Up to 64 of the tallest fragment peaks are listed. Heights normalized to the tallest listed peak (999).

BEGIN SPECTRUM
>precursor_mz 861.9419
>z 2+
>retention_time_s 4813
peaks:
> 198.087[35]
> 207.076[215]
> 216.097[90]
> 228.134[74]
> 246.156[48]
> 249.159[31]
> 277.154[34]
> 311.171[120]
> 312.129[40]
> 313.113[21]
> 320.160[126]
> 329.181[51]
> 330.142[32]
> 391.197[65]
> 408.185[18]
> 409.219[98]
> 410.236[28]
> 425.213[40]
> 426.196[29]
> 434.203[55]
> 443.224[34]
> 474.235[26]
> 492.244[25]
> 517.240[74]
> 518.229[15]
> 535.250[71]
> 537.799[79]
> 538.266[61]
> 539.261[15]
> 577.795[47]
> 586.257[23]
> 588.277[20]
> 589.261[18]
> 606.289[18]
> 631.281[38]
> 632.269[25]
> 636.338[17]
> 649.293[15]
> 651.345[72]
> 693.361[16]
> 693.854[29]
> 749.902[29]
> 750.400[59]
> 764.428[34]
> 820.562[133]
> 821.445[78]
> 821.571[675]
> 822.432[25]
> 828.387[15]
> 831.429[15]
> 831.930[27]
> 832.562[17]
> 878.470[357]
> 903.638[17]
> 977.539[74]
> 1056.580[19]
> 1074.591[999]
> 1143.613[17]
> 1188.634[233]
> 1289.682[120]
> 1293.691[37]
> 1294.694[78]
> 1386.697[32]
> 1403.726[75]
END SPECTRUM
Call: [+43.0058]-YLNTNPVGGLLEYAR (0.99)
Mods: carbamylation on the N-terminus; Formula: C77H119N21O24; Share of listed intensity explained: 71%; Source protein: Double-stranded RNA-specific adenosine deaminase (ADAR, P55265); Observed mass: 1721.869 Da; Stretches of unproven order: A14-R15
Peaks accounted for: y2 (246.16), y3 (409.22), y4 (538.27), y5 (651.35), y6 (764.43), y7 (821.45), y8 (878.47), y9 (977.54), y10 (1074.59), y10 2+ (537.80), y11 (1188.63), y12 (1289.68), y13 (1403.73), b1 (207.08), b2 (320.16), b3 (434.20), b4 (535.25), b5 (649.29), y10-H2O (1056.58), y12-H2O 2+ (636.34), y13-NH3 (1386.70), y13-H2O 2+ (693.36), y13-NH3 2+ (693.85), y14-H2O 2+ (749.90), y14-NH3 2+ (750.40), b4-H2O (517.24), b4-NH3 (518.23), b5-H2O (631.28), b5-NH3 (632.27), b7-NH3 (828.39), int. NT-H2O (198.09), int. NT (216.10), int. LN (228.13), int. NPV (311.17), int. NTN-H2O (312.13), int. LNT (329.18), int. NTN (330.14), int. LNTN (443.22)

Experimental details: The analysed material came from Homo sapiens. Recorded for this sample: strain: BT-474; material: cultured breast cancer cells; extract: full proteome, hydrophilic strong anion exchange fractionation; fraction: 11. Digest: trypsin. The fragmentation method was HCD.